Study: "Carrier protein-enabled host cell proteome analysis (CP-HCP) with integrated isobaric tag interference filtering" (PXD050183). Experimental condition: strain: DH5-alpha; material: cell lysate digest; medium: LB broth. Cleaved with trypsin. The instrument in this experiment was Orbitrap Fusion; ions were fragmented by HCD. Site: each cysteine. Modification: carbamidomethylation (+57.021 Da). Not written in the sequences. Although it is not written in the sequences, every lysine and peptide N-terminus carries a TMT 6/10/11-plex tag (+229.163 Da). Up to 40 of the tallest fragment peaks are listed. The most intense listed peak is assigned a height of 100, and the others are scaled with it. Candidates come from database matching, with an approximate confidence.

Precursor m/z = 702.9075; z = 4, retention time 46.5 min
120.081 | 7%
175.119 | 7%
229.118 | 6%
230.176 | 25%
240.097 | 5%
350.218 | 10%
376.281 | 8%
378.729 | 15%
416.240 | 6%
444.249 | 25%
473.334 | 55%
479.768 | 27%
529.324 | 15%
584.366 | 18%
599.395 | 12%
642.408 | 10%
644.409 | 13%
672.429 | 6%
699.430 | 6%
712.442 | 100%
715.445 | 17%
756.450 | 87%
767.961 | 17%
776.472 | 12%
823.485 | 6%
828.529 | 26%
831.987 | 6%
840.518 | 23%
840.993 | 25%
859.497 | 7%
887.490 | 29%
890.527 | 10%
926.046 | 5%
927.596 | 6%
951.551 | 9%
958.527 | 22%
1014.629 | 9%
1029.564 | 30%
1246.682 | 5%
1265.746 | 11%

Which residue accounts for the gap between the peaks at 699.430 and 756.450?
Subtraction gives 57.020, which matches the residue mass of glycine (G) (57.021).

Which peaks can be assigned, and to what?
y1 +K at 376.281, y2 +P at 473.334, y4 +AQ at 672.429, y6 +PA at 840.518, y7²⁺ +K at 599.395, y9²⁺ +PE at 712.442, y10²⁺ +Q at 776.472, y11²⁺ +E at 840.993, y12²⁺ +V at 890.527, y13²⁺ +A at 926.046, b2 +GE at 416.240, b3 +I at 529.324, b4 +L at 642.408, b5 +G at 699.430, b6 +G at 756.450, b7 +M at 887.490, b8 +A at 958.527, b9 +A at 1029.564, y3-NH3 at 584.366, y6-NH3 at 823.485, y10-NH3²⁺ at 767.961, y11-H2O²⁺ at 831.987, a7 at 859.497, internal VE at 229.118

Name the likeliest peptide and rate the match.
GEILGGMAAVEQPEKPAAQPK [0.99]

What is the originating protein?
Small ribosomal subunit protein uS3 (rpsC, P0A7V5), residues 205 to 225.